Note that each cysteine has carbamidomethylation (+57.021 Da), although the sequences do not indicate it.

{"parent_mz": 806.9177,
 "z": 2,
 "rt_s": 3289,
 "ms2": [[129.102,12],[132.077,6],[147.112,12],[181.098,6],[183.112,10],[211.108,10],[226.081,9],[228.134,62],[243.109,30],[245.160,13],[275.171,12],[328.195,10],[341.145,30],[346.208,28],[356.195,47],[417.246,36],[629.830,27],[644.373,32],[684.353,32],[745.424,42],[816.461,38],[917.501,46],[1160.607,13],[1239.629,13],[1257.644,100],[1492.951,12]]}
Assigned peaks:
147.112: y1
275.171: y2
346.208: y3
417.246: y4
644.373: y7
745.424: y8
816.461: y9
917.501: y10
1160.607: y12
1257.644: y13
228.134: b2
356.195: b3
129.102: y1-H2O
1239.629: y13-H2O
684.353: y14-H2O 2+
211.108: b2-NH3
328.195: a3
243.109: int. NQ
341.145: int. QPD
Best match: INQPDQTATGGLAAQK, probability 99%
Modified residues: none
Elemental formula: C67H113N21O25
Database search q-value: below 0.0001
From protein: Uncharacterized protein (LOC100782753, A0A0R0F5U2)
Measured neutral mass: 1611.821 Da
Order not fixed by the main ion series: I1-N2, D5-Q6, G10-L12

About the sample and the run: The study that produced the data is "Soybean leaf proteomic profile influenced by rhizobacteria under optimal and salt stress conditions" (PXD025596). The sample was sourced from Glycine max. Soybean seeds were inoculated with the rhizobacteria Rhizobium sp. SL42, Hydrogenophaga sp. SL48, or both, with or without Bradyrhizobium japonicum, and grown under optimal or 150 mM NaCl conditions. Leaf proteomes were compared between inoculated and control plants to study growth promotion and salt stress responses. Sample details: material: leaf; setting: growth chamber, vermiculite; time: 28 days after planting. Protein digestion was performed with trypsin. Measurements were performed with Q Exactive HF as the instrument.